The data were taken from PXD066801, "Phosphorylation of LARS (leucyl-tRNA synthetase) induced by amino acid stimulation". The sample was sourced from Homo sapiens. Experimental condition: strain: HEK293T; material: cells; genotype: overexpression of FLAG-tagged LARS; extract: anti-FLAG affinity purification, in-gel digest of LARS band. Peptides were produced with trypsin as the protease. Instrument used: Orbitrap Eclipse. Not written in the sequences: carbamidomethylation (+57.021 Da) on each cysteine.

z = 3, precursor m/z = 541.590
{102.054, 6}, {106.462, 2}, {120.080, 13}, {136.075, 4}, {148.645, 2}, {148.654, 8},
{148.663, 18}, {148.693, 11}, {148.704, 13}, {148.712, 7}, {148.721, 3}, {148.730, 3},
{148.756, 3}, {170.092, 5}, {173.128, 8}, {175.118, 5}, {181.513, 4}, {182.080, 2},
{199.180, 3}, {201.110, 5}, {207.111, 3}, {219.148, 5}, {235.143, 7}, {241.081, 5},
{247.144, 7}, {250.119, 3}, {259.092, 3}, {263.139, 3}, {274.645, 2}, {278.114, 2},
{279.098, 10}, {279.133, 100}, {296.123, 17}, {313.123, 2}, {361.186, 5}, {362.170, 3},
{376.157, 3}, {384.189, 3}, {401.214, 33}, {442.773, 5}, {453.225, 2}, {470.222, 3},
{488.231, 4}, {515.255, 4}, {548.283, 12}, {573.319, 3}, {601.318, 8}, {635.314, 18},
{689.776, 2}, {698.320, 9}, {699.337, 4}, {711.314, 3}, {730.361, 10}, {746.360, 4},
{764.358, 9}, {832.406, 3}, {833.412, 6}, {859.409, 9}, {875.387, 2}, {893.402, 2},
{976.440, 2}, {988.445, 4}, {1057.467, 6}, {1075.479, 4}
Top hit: KTEELEEESFPER
Est. probability: 99%
Modified residues: none
Elemental formula: C69H107N17O28
Monoisotopic mass: 1621.7471 Da
Bonds covered: 8 of 12
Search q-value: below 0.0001
Precursor neutral mass: 1621.748 Da
Stretches of unproven order: K1-E4, P11-E12
What each peak is:
102.054	imm(E)
120.080	imm(F)
175.118	y1+
201.110	y3++
274.645	y4++
384.189	y3-NH3+
401.214	y3+
470.222	b4-H2O+
488.231	b4+
548.283	y4+
573.319	a5+
601.318	b5+
635.314	y5+
730.361	b6+
764.358	y6+
859.409	b7+
875.387	y7-H2O+
893.402	y7+
988.445	b8+
1057.467	b9-H2O+
1075.479	b9+